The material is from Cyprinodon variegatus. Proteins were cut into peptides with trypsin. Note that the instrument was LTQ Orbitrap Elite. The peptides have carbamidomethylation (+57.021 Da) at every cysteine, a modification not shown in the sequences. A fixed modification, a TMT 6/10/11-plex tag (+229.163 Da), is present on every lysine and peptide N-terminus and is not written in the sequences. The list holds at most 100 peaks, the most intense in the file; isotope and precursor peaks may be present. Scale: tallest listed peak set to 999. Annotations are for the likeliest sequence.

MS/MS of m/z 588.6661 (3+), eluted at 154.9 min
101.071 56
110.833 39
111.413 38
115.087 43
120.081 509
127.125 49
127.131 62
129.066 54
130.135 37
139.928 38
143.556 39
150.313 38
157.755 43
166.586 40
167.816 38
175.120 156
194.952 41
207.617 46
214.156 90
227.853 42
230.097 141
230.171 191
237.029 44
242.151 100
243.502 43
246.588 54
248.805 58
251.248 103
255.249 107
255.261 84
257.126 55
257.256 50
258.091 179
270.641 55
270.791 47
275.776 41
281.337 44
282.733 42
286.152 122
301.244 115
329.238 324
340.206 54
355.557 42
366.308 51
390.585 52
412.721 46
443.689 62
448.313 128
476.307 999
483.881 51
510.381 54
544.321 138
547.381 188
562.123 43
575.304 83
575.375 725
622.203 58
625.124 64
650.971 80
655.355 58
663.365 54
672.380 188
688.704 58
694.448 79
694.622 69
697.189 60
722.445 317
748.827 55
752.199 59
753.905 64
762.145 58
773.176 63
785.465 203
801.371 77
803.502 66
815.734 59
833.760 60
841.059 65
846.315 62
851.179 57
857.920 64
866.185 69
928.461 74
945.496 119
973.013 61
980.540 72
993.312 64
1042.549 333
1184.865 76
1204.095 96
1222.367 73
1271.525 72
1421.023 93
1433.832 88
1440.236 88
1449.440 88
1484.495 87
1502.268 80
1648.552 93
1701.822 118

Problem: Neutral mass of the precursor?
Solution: Subtract 1.00728 from the m/z and multiply the result by 3: 1762.976 Da.

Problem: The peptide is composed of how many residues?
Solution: 12 residues long.

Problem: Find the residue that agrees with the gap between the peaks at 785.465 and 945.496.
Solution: A gap of 160.031 fits cysteine (C) with carbamidomethylation, residue mass 160.031.

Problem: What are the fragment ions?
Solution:
ion	m/z
y1	175.120
y4	544.321
y5	672.380
y6	785.465
y7	945.496
y8	1042.549
b1	329.238
b2	476.307
b3	575.375
b4	722.445
y2-NH3	286.152
y5-NH3	655.355
y7-NH3	928.461
a1	301.244
a2	448.313
a3	547.381
a4	694.448
internal IQ-CO	214.156
internal PC-CO	230.097
internal IQ	242.151
internal QQ	257.126
internal PC	258.091
imm Q	101.071
imm F	120.081
cleaved tag	230.171
reporter ion	127.125
reporter ion	127.131
reporter ion	130.135

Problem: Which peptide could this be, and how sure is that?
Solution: {"VFVFPCIQQIQR": "99%"}

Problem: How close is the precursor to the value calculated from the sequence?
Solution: The m/z calculates to 588.6658, so the error is +0.5 ppm.

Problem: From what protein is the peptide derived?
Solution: Flotillin (A0A3Q2G6T6), residues 29 to 40.

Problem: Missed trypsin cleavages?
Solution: There are none.